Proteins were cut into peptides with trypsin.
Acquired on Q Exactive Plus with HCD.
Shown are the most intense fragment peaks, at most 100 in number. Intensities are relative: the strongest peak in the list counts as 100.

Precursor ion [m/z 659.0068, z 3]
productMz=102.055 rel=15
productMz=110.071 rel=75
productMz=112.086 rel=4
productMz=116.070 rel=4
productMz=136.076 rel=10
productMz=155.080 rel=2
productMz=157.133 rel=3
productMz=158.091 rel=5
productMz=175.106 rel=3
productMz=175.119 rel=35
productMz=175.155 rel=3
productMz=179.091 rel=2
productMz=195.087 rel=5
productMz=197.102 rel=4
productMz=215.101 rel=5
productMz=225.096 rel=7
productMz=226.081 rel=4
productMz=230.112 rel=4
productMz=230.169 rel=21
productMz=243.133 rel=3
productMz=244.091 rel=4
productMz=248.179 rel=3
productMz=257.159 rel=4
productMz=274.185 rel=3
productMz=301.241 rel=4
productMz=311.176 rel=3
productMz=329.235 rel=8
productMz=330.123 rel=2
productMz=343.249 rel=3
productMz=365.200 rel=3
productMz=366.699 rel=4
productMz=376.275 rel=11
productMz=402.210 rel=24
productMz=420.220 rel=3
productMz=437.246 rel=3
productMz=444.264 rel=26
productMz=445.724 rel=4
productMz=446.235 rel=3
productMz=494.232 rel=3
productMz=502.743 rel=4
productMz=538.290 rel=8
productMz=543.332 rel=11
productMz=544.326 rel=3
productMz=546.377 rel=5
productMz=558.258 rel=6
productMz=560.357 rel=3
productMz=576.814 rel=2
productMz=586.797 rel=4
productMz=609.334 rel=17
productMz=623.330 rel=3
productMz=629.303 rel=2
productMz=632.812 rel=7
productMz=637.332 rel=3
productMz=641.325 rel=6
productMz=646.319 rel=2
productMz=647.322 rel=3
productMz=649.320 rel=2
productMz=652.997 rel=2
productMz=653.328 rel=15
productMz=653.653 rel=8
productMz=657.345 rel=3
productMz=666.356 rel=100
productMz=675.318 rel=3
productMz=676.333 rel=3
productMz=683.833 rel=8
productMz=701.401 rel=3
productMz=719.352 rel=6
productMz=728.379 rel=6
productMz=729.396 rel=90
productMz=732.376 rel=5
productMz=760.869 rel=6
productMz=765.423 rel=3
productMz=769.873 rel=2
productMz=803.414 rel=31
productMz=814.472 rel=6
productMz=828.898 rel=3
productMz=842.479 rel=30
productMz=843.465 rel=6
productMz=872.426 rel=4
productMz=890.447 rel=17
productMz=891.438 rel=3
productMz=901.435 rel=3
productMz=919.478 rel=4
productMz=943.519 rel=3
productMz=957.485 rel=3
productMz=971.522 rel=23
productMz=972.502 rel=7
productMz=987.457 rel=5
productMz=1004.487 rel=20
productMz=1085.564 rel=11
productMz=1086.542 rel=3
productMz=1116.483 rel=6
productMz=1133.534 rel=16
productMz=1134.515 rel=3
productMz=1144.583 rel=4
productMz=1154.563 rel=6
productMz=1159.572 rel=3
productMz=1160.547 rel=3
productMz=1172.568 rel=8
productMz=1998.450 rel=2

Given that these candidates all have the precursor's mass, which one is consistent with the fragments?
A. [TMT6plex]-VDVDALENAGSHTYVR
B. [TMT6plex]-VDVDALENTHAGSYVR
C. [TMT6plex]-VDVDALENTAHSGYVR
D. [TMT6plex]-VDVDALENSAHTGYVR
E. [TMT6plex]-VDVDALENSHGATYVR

E

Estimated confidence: high, 99%
Annotation:
102.06,imm(E)
110.07,imm(H)
112.09,imm(R-NH3)
136.08,imm(Y)
158.09,y(1)-NH3
175.12,y(1)
195.09,int. HG
197.10,int. SH-CO
215.10,int. DV
225.10,int. SH
226.08,int. EN-H2O
230.11,int. GAT
230.17,cleaved tag
243.13,int. LE
244.09,int. EN
257.16,y(2)-NH3
274.19,y(2)
301.24,a(1)
329.24,b(1)
402.21,y(7)(2+)
420.22,y(3)-NH3
437.25,y(3)
444.26,b(2)
445.72,y(8)(2+)
494.23,y(9)-NH3(2+)
502.74,y(9)(2+)
538.29,y(4)
543.33,b(3)
558.26,y(10)-H2O(2+)
609.33,y(5)
646.32,b(10)-H2O(2+)
649.32,y(6)-NH3
653.00,precursor-H2O(3+)
653.33,precursor-NH3(3+)
666.36,y(6)
683.83,b(11)(2+)
701.40,a(5)
719.35,b(12)(2+)
729.40,b(5)
760.87,b(13)-H2O(2+)
803.41,y(7)
842.48,b(6)
872.43,y(8)-H2O
890.45,y(8)
971.52,b(7)
987.46,y(9)-NH3
1004.49,y(9)
1085.56,b(8)
1133.53,y(10)